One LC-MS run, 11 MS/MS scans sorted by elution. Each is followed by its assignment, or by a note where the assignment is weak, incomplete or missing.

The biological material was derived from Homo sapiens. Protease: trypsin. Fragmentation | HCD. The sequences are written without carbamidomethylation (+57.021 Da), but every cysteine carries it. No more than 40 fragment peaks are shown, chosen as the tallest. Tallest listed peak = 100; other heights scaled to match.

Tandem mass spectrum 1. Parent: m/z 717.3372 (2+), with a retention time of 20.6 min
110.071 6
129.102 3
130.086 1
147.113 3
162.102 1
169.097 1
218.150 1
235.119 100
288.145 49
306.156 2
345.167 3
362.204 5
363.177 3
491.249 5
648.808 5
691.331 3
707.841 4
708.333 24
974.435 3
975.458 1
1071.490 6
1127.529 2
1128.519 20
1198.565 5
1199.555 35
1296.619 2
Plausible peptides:
1. HPAGPPGEAQ[Deamidated]EGSAK - secure
Molecular formula: C60H92N18O23; Share of listed intensity explained: 95%
Interpreted peaks: {"110.071": "Imm-H", "129.102": "y1-H2O", "130.086": "y1-NH3", "147.113": "y1", "169.097": "int. PA", "218.150": "y2", "235.119": "b2", "288.145": "b3-H2O", "306.156": "b3", "345.167": "b4-H2O", "362.204": "y4", "363.177": "b4", "491.249": "y5", "648.808": "y14++", "691.331": "y7", "708.333": "precursor-H2O++", "974.435": "y10", "1071.490": "y11", "1128.519": "y12", "1199.555": "y13", "1296.619": "y14"}

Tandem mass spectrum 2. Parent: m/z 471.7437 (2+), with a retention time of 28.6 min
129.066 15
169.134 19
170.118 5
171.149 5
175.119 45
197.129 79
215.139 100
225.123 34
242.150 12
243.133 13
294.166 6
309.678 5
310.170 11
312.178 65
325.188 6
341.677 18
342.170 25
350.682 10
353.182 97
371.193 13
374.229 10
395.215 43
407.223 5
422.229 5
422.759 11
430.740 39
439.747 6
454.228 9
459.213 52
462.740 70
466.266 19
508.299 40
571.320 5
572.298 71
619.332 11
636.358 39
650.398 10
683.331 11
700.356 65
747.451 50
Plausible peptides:
1. EIQLM[Oxidation]HR - secure
Molecular formula: C39H67N13O12S; Share of listed intensity explained: 73%
Interpreted peaks: {"175.119": "y1", "215.139": "a2", "225.123": "b2-H2O", "242.150": "int. IQ", "243.133": "b2", "294.166": "y2-H2O", "312.178": "y2", "342.170": "y5-NH3++", "350.682": "y5++", "353.182": "b3-H2O", "371.193": "b3", "395.215": "y3-CH4SO", "407.223": "y6++", "439.747": "precursor-CH4SO++", "459.213": "y3", "462.740": "precursor-H2O++", "466.266": "b4-H2O", "508.299": "y4-CH4SO", "572.298": "y4", "636.358": "y5-CH4SO", "683.331": "y5-NH3", "700.356": "y5"}

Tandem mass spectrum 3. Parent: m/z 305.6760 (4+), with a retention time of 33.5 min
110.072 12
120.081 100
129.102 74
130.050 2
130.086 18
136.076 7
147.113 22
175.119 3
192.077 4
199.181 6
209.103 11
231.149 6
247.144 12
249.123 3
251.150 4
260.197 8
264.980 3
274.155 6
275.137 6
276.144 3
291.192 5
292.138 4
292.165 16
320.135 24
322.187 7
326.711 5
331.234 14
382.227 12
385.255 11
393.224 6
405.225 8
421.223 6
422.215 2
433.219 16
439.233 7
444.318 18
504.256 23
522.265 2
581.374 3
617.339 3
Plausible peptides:
1. KYFEAHLAIK - secure
Molecular formula: C59H90N14O14; Share of listed intensity explained: 73%
Interpreted peaks: {"110.072": "Imm-H", "120.081": "Imm-F", "129.102": "y1-H2O", "130.086": "y1-NH3", "136.076": "Imm-Y", "147.113": "y1", "209.103": "int. AH", "251.150": "int. HL", "260.197": "y2", "274.155": "b2-H2O", "275.137": "b2-NH3", "291.192": "y5++", "292.165": "b2", "322.187": "int. AHL", "326.711": "y6++", "331.234": "y3", "382.227": "y7-H2O++", "393.224": "int. AHLA", "421.223": "b3-H2O", "439.233": "b3", "444.318": "y4", "581.374": "y5"}

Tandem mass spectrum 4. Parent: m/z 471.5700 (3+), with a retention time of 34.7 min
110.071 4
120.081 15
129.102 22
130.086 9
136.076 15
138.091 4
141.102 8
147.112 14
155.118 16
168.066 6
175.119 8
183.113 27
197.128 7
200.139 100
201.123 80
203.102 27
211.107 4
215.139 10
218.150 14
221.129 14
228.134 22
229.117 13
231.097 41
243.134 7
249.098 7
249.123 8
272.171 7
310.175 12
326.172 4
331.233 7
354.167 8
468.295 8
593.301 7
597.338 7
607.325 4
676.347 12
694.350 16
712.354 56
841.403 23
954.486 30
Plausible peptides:
1. N[Deamidated]LTELEDEHLAK - uncertain
2. NLTELEDEHLAK isolated at M+1 - uncertain
Either deamidation, or the instrument picked a heavier isotope.
Interpreted peaks (first sequence): {"110.071": "Imm-H", "129.102": "y1-H2O", "130.086": "y1-NH3", "147.112": "y1", "197.128": "int. LT-H2O", "200.139": "y2-H2O", "201.123": "a2", "203.102": "int. TE-CO", "211.107": "b2-H2O", "215.139": "int. LT", "218.150": "y2", "229.117": "b2", "231.097": "int. TE", "243.134": "int. EL", "331.233": "y3", "468.295": "y4", "597.338": "y5", "694.350": "y6-H2O", "712.354": "y6", "841.403": "y7", "954.486": "y8"}

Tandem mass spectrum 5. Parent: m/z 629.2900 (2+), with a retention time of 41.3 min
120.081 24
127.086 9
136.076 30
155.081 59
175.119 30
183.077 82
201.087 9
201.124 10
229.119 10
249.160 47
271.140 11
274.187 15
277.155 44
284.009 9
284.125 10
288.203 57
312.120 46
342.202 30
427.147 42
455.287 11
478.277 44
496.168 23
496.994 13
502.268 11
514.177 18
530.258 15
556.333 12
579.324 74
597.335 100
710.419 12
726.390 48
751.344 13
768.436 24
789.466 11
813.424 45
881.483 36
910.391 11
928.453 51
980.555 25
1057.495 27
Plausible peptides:
1. [Acetyl]-SAEDSFTGFVR - secure
Molecular formula: C55H80N14O20; Share of listed intensity explained: 46%
Interpreted peaks: {"120.081": "Imm-F", "175.119": "y1", "183.077": "b2-H2O", "201.087": "b2", "274.187": "y2", "312.120": "b3-H2O", "427.147": "b4-H2O", "478.277": "y4", "514.177": "b5-H2O", "579.324": "y5", "726.390": "y6", "813.424": "y7", "928.453": "y8", "1057.495": "y9"}

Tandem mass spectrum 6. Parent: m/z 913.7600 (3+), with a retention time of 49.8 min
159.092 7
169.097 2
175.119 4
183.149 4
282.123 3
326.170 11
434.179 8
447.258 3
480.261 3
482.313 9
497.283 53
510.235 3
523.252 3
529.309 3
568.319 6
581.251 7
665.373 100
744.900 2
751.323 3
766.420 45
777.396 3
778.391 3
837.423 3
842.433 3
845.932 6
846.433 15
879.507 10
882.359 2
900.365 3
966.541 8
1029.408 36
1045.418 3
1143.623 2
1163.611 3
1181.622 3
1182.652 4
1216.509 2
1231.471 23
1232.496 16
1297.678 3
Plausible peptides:
1. Q[Deamidated]NAHFSTMEWPIDGGTSLTPAPPQR - uncertain
2. QN[Deamidated]AHFSTMEWPIDGGTSLTPAPPQR - outside chance
3. QNAHFSTMEWPIDGGTSLTPAPPQR isolated at M+1 - outside chance
Interpreted peaks (first sequence): {"159.092": "Imm-W", "169.097": "int. PA", "175.119": "y1", "326.170": "int. PID", "434.179": "b4-H2O", "480.261": "y4-NH3", "497.283": "y4", "568.319": "y5", "581.251": "b5-H2O", "665.373": "y6", "744.900": "y15-H2O++", "766.420": "y7", "879.507": "y8", "900.365": "b8-H2O", "966.541": "y9", "1029.408": "b9-H2O", "1163.611": "y12-H2O", "1181.622": "y12"}

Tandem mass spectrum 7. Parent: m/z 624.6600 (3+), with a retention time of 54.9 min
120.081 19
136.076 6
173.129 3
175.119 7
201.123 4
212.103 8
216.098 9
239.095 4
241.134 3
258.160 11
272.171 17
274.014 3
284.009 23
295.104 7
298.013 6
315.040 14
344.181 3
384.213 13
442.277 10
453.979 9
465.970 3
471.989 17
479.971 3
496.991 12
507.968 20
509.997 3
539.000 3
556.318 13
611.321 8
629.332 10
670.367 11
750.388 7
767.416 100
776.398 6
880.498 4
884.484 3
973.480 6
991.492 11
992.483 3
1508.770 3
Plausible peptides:
1. WVTEIFSQIPNNGLPR isolated at M+1 - favoured
2. WVTEIFSQ[Deamidated]IPNNGLPR - outside chance
Either deamidation, or the instrument picked a heavier isotope.
Interpreted peaks (first sequence): {"120.081": "Imm-F", "173.129": "int. VT-CO", "175.119": "y1", "201.123": "int. VT", "212.103": "int. PN", "216.098": "int. SQ", "258.160": "a2", "272.171": "y2", "344.181": "int. TEI", "384.213": "y7++", "442.277": "y4", "556.318": "y5", "611.321": "b5-H2O", "629.332": "b5", "670.367": "y6", "750.388": "y7-NH3", "767.416": "y7", "776.398": "b6", "880.498": "y8", "973.480": "b8-H2O", "991.492": "b8"}

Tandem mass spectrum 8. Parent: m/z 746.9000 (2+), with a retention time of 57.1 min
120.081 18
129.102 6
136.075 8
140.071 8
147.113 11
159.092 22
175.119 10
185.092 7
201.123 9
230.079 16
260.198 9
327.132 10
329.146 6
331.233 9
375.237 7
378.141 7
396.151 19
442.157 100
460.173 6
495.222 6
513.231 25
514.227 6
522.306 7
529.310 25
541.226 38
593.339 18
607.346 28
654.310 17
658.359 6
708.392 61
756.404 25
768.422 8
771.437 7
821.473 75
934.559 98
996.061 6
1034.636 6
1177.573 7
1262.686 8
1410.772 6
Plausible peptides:
1. Q[Deamidated]TNDVLLTFEALK - secure
Molecular formula: C67H109N15O23; Share of listed intensity explained: 67%
Interpreted peaks: {"120.081": "Imm-F", "129.102": "y1-H2O", "147.113": "y1", "230.079": "int. ND", "260.198": "y2", "327.132": "b3-H2O", "329.146": "int. NDV", "331.233": "y3", "442.157": "b4-H2O", "460.173": "b4", "541.226": "b5-H2O", "607.346": "y5", "654.310": "b6-H2O", "708.392": "y6", "821.473": "y7", "934.559": "y8", "1262.686": "y11"}

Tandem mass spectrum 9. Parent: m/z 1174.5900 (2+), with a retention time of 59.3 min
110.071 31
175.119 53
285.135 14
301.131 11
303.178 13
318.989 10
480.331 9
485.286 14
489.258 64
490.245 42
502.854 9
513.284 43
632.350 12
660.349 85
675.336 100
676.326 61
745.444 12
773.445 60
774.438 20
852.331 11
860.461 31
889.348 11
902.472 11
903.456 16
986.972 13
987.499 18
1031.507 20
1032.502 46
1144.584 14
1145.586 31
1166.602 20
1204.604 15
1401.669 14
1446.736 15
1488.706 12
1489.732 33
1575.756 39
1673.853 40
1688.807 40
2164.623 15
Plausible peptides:
1. VLYHFLSSQQ[Deamidated]LENIWWQR - favoured
2. VLYHFLSSQ[Deamidated]QLENIWWQR - outside chance
These differ only in where the modification sits.
Interpreted peaks (first sequence): {"110.071": "Imm-H", "175.119": "y1", "285.135": "int. HF", "301.131": "int. YH", "303.178": "y2", "485.286": "a4", "489.258": "y3", "513.284": "b4", "660.349": "b5", "675.336": "y4", "745.444": "a6", "773.445": "b6", "860.461": "b7", "902.472": "y6", "986.972": "y15++", "1031.507": "y7", "1144.584": "y8", "1204.604": "b10", "1401.669": "y10", "1446.736": "b12", "1488.706": "y11", "1575.756": "y12", "1673.853": "b14", "1688.807": "y13"}

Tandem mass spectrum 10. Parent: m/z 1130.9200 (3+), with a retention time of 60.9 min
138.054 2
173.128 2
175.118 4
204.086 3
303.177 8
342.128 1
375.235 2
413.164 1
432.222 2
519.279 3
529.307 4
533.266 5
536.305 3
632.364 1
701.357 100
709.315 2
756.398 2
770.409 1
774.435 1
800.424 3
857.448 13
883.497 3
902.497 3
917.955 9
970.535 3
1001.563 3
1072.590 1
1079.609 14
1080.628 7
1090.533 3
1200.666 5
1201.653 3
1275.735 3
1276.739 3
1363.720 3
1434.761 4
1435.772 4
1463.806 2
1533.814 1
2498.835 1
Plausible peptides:
1. IPLPLDSFPVPVSTPEGLGTSSNNLGVPATEQR isolated at M+1 - outside chance
2. IPLPLDSFPVPVSTPEGLGTSSNN[Deamidated]LGVPATEQR - outside chance
3. IPLPLDSFPVPVSTPEGLGTSSN[Deamidated]NLGVPATEQR - outside chance
Interpreted peaks (first sequence): {"175.118": "y1", "303.177": "y2", "432.222": "y3", "533.266": "y4", "536.305": "int. PLPLD", "701.357": "y6", "800.424": "y7", "857.448": "y8", "883.497": "b8", "970.535": "y9", "1079.609": "b10", "1275.735": "b12", "1276.739": "b12 isotope", "1463.806": "b14"}

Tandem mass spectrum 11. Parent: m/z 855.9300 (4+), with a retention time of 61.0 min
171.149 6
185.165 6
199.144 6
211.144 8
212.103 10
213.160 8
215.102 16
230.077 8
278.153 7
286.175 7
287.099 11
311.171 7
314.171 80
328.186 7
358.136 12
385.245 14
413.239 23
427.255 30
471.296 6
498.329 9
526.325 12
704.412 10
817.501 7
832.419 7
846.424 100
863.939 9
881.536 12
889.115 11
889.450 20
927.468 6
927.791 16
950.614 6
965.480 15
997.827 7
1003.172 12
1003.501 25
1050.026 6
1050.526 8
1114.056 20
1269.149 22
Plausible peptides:
1. VDVVLN[Deamidated]DGAPNVGASWVHDAYSQAHLTLMALR - favoured
2. VDVVLNDGAPNVGASWVHDAYSQAHLTLMALR isolated at M+1 - outside chance
3. VDVVLNDGAPN[Deamidated]VGASWVHDAYSQAHLTLMALR - outside chance
Interpreted peaks (first sequence): {"171.149": "int. VV-CO", "185.165": "int. VL-CO", "199.144": "int. VV", "212.103": "int. PN", "213.160": "int. VL", "215.102": "b2", "286.175": "a3", "311.171": "int. PNV", "314.171": "b3", "328.186": "int. VLN[Deamidated]", "385.245": "a4", "413.239": "b4", "427.255": "int. DVVL", "498.329": "a5", "526.325": "b5", "704.412": "y6", "817.501": "y7", "846.424": "y23+++", "863.939": "y15++", "889.115": "y25+++", "889.450": "y25+++ isotope", "927.468": "y26+++", "1003.501": "y28+++", "1050.026": "y18++", "1050.526": "y18++ isotope", "1114.056": "y20++", "1269.149": "y23++"}